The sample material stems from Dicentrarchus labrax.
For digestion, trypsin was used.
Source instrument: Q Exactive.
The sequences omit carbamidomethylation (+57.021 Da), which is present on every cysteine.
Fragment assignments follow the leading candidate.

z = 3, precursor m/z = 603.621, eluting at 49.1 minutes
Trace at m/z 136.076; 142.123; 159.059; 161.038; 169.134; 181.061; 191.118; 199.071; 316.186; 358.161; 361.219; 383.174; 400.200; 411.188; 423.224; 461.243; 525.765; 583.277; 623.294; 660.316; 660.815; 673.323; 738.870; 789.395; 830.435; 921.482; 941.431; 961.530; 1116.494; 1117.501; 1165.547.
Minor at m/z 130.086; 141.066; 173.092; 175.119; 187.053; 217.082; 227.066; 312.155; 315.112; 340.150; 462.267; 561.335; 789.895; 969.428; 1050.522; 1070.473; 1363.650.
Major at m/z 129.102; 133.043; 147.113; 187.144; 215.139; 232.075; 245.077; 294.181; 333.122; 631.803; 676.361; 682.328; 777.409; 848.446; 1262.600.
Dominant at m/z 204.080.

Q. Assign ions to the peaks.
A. 147.113 is y1, 294.181 is y2, 423.224 is y3, 921.482 is y7, 461.243 is y7++, 1050.522 is y8, 525.765 is y8++, 1165.547 is y9, 583.277 is y9++, 1262.600 is y10, 631.803 is y10++, 1363.650 is y11, 682.328 is y11++, 738.870 is y12++, 789.395 is y13++, 232.075 is b2, 333.122 is b3, 129.102 is y1-H2O, 130.086 is y1-NH3, 623.294 is y10-NH3++, 673.323 is y11-H2O++, 315.112 is b3-H2O, 133.043 is a1, 204.080 is a2, 173.092 is AT internal, 187.144 is TI-CO internal, 215.139 is TI internal, 316.186 is TIT internal

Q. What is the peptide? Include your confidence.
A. CATITPDENRVEEFK
Reliability: very strong, 99%
Probable co-eluting peptide: EDIATDVTVSR, charge 2, m/z 603.30; its peaks: 175.119 is y1, 245.077 is b2, 358.161 is b3, 361.219 is y3, 462.267 is y4, 561.335 is y5, 676.361 is y6, 777.409 is y7, 848.446 is y8, 961.530 is y9